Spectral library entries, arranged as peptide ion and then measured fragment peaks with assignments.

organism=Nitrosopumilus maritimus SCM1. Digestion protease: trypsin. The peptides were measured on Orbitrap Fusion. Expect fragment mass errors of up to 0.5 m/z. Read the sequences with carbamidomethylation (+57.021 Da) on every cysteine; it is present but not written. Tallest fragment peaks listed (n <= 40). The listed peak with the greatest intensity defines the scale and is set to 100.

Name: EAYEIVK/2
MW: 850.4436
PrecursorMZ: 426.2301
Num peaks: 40
96.95 10
102.12 11 a1
120.17 9
129.20 58 y1-H2O
130.15 23
136.15 100 imm. Y
147.18 43 y1
155.12 15
157.17 44
183.15 15 b2-H2O
185.21 18
201.17 10 b2
204.21 9
205.16 34
207.17 25
213.26 9
233.13 13
234.19 14
235.16 16
246.23 19 y2
247.18 10
265.17 13
293.18 20
305.25 9
347.29 10
359.29 16 y3
392.30 25
417.33 11 precursor-H2O++
470.33 12 y4-H2O
488.34 19 y4
495.30 15
505.33 20
524.29 9
559.41 11
617.40 17
618.42 37
619.43 12
637.36 10
651.43 13 y5
722.45 16 y6
Certainty: 99%

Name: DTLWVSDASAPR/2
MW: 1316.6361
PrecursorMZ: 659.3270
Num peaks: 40
129.15 9
130.11 9
136.09 16
147.09 18
159.08 29 imm. W
199.14 10 b2-H2O
217.14 17 b2
246.17 15
258.20 9
265.14 11
272.20 16 y2
293.17 9
300.19 16
312.21 43 b3-H2O
313.18 8
330.17 22 b3
343.22 8 y3
430.26 9 y4
486.82 9
488.32 9 a4
501.33 23 y5
516.26 20 b4
615.40 10 b5
616.34 10 y6
640.48 7
703.38 87 y7
704.37 25 y7 isotope
732.46 8
802.45 100 y8
803.45 41 y8 isotope
843.51 12
844.49 8
972.54 24
973.48 19
988.58 44 y9
989.54 33 y9 isotope
1071.65 18
1072.63 11
1170.64 13
1171.71 8
Certainty: 99%

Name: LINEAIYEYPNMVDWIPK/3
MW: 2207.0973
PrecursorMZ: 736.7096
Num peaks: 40
159.07 24 imm. W
199.24 36 a2
212.08 21
227.15 16 b2
244.17 100 y2
245.20 16
261.16 17
293.15 23
315.16 39
343.13 21
411.29 15
428.19 27
540.28 15
541.31 25 b5
543.35 16 y4
550.32 33 y9++
550.87 32
557.31 17
654.38 22 b6
658.37 23 y5
659.36 19
705.42 16
709.47 25
731.47 32
732.49 17
743.34 20
757.47 19 y6
817.45 18 b7
833.50 15 b14++
856.47 22
862.50 41
863.57 24
888.44 24 y7
946.58 15 b8
975.49 16
1002.53 27 y8
1099.61 67 y9
1100.58 44 y9 isotope
1233.49 16
1234.52 16
Certainty: 99%